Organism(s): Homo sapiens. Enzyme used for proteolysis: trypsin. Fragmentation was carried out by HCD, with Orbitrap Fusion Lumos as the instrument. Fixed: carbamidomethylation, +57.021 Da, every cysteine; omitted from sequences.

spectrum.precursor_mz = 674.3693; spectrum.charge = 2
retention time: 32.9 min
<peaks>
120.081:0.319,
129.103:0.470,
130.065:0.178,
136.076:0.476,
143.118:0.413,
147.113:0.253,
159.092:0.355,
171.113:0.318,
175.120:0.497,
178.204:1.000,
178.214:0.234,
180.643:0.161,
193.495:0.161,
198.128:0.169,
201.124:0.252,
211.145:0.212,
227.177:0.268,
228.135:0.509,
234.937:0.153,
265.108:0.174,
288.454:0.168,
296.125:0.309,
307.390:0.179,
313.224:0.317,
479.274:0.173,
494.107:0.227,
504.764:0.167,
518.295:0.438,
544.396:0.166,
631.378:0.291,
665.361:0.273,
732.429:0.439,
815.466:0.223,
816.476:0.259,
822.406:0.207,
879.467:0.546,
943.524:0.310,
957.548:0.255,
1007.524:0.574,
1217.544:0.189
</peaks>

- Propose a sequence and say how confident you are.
  VAGLQM(+15.99)TLTELR
Assignment confidence: 0.99
Not ruled out: none

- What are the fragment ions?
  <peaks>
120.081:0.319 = unknown,
129.103:0.470 = unknown,
130.065:0.178 = unknown,
136.076:0.476 = unknown,
143.118:0.413 = a(2)+,
147.113:0.253 = unknown,
159.092:0.355 = unknown,
171.113:0.318 = b(2)+,
175.120:0.497 = y(1)+,
178.204:1.000 = unknown,
178.214:0.234 = unknown,
180.643:0.161 = unknown,
193.495:0.161 = unknown,
198.128:0.169 = unknown,
201.124:0.252 = unknown,
211.145:0.212 = unknown,
227.177:0.268 = unknown,
228.135:0.509 = b(3)+,
234.937:0.153 = unknown,
265.108:0.174 = unknown,
288.454:0.168 = unknown,
296.125:0.309 = unknown,
307.390:0.179 = unknown,
313.224:0.317 = unknown,
479.274:0.173 = unknown,
494.107:0.227 = unknown,
504.764:0.167 = unknown,
518.295:0.438 = y(4)+,
544.396:0.166 = unknown,
631.378:0.291 = y(5)+,
665.361:0.273 = precursor-H2O++,
732.429:0.439 = y(6)+,
815.466:0.223 = y(7)-CH4SO+,
816.476:0.259 = unknown,
822.406:0.207 = unknown,
879.467:0.546 = y(7)+,
943.524:0.310 = y(8)-CH4SO+,
957.548:0.255 = unknown,
1007.524:0.574 = y(8)+,
1217.544:0.189 = unknown
</peaks>

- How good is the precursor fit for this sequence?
  Using the theoretical m/z of 674.3687, one obtains an error of +0.9 ppm.

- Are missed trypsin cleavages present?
  Zero.